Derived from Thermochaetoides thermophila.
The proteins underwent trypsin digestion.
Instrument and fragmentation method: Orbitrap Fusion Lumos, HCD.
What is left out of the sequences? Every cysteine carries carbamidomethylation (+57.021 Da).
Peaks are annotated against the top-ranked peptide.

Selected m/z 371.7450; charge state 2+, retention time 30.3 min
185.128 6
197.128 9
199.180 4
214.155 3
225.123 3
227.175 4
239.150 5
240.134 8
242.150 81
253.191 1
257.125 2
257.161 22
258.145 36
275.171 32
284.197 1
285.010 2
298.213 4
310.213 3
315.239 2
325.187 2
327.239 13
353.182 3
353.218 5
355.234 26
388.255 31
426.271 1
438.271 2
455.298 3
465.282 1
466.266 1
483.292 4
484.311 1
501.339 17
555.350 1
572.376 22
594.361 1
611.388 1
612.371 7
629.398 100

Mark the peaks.
- 275.171: y2
- 388.255: y3
- 501.339: y4
- 572.376: y5
- 629.398: y6
- 242.150: b3
- 355.234: b4
- 257.161: y2-H2O
- 258.145: y2-NH3
- 484.311: y4-NH3
- 555.350: y5-NH3
- 612.371: y6-NH3
- 214.155: a3
- 327.239: a4
- 185.128: int. AL
- 199.180: int. LL-CO
- 227.175: int. LL
- 298.213: int. ALL
- 426.271: int. ALLQ

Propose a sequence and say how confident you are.
LGALLQK (very strong, 98%)

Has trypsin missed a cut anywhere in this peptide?
No, none.

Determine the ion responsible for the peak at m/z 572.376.
It is y5 at m/z 572.376: the last 5 residues (ALLQK), charge 1+.

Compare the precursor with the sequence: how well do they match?
The m/z should be 371.7447 in theory, so the error is +0.8 ppm.